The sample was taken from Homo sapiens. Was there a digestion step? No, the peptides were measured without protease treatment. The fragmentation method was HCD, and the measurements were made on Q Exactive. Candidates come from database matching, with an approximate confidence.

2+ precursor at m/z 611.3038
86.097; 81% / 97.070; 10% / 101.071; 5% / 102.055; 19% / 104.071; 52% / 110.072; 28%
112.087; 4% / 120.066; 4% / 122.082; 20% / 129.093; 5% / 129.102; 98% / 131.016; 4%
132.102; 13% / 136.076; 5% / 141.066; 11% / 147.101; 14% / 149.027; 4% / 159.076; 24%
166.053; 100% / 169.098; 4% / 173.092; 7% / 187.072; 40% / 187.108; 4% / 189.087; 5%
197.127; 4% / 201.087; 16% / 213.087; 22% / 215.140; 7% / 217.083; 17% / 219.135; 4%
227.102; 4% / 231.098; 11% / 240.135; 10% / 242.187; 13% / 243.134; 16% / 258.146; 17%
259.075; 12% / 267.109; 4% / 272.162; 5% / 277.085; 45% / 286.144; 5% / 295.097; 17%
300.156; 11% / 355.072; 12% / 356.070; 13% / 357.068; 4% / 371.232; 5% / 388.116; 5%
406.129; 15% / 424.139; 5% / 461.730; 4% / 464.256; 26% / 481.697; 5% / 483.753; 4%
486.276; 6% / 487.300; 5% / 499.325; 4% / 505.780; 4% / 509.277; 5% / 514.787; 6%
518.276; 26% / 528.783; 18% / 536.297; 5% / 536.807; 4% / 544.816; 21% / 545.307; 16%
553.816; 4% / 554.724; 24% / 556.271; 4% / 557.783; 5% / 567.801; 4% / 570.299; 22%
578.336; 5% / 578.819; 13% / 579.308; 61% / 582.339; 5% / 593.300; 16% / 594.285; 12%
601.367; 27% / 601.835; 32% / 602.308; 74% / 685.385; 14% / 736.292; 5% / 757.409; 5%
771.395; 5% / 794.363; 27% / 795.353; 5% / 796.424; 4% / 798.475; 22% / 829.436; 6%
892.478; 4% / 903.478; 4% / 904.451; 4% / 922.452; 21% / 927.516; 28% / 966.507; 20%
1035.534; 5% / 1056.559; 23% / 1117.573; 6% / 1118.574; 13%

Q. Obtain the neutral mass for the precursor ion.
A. The expression (m/z − 1.00728) × 2 evaluates to 1220.593 Da.

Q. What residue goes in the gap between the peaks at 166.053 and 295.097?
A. The gap comes to 129.044. The residue that fits is glutamate (E), residue mass 129.043.

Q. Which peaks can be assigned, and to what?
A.
  86.097 L/I immonium
  102.055 E immonium
  159.076 a2
  166.053 y1
  187.072 b2
  215.140 EL-CO internal
  231.098 y2-CH4SO
  240.135 KE-H2O internal
  242.187 LK internal
  243.134 EL internal
  258.146 KE internal
  272.162 a3
  277.085 y2-H2O
  295.097 y2
  300.156 b3
  371.232 ELK internal
  406.129 y3-H2O
  424.139 y3
  461.730 y7^2+
  464.256 b8^2+
  486.276 y8-CH4SO^2+
  499.325 ELKK internal
  518.276 y8^2+
  528.783 b9^2+
  579.308 p-CH4SO^2+
  602.308 p-H2O^2+
  685.385 b6
  794.363 y6
  798.475 b7
  904.451 y7-H2O
  922.452 y7
  927.516 b8
  1035.534 y8
  1056.559 b9

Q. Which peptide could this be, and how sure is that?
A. GELKKEIEEM[+15.9949] 99%

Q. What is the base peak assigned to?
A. The signal at m/z 166.053 is annotated y1: the last residue (M), charge 1+.

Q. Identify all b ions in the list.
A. b2, b3, b6, b7, b8 and b9.